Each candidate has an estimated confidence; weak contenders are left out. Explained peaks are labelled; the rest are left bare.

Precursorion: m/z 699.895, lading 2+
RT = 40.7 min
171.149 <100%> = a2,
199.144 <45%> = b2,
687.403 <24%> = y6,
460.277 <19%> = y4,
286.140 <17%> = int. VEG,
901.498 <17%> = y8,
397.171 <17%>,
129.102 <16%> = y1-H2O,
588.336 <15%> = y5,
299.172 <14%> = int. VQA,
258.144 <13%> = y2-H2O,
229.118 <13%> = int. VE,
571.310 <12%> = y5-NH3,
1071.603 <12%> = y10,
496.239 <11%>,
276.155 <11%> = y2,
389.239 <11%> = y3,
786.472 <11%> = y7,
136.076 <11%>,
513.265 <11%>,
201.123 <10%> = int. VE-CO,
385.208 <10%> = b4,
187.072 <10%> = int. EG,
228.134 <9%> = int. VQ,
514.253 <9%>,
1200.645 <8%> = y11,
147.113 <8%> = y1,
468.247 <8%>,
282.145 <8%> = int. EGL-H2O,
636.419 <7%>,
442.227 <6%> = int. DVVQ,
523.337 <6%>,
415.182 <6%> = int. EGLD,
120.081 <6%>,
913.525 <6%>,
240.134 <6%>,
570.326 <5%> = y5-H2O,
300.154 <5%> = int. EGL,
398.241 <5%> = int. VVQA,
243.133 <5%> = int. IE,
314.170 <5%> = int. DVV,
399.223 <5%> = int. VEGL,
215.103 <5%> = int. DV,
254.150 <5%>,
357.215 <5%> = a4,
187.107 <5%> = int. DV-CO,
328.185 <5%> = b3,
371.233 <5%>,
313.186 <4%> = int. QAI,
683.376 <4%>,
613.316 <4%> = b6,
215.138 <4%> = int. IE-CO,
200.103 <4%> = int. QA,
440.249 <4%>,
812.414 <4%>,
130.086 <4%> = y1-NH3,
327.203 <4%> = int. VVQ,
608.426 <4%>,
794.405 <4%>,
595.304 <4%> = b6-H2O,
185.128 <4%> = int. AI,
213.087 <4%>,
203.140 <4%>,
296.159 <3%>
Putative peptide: VVEGLDVVQAIEK (prob. 99%)
Modifications: none; Elemental formula: C62H107N15O21; Matched intensity: 79%; Cleavages seen: 11 of 12; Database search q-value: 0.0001; Measured neutral mass: 1397.775 Da; Termini: one end was not made by the enzyme; Residues the ladder does not order: none

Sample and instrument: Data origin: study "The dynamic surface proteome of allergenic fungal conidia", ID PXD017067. Sample details: organism: Alternaria alternata; material: resting conidia. Protease used: trypsin. Mass spectrometer: Q Exactive.